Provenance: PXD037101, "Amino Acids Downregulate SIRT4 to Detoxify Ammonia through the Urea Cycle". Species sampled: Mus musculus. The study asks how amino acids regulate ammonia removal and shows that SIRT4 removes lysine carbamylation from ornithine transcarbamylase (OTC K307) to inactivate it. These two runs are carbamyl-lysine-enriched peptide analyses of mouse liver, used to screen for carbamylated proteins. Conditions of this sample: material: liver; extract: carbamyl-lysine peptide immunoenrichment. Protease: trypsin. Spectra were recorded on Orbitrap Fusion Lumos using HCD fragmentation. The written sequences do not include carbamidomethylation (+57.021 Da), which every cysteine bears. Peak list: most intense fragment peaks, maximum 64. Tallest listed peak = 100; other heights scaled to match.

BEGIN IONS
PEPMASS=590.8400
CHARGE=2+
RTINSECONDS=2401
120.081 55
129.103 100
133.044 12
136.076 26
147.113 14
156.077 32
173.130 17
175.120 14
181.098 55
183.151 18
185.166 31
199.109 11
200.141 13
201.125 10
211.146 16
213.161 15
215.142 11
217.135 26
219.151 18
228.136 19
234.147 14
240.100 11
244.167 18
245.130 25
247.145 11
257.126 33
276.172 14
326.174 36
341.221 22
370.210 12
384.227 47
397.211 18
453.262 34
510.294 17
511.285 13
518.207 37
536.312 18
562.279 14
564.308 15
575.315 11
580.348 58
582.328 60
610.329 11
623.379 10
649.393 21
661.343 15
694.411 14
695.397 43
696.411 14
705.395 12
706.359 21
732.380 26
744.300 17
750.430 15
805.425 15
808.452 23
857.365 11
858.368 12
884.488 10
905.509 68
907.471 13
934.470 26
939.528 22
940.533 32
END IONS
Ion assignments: F immonium (120.081), y1 (156.077), y2 (257.126), b2 (276.172), int. PLD (326.174), y3 (370.210), y8++ (453.262), int. PLDPL (536.312), y5 (580.348), precursor-NH3++ (582.328), int. PLDPLI (649.393), y7 (808.452), y8 (905.509)
Proposed sequence: KFPLDPLITH (very high, 99%)
Mods: none; Mass error: +0.2 ppm; Backbone bonds with an ion: 6 of 9; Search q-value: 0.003; From protein: Alcohol dehydrogenase 1 (Adh1, P00329); Residues: 340-349; Measured neutral mass: 1179.665 Da; Specificity: one end was not made by the enzyme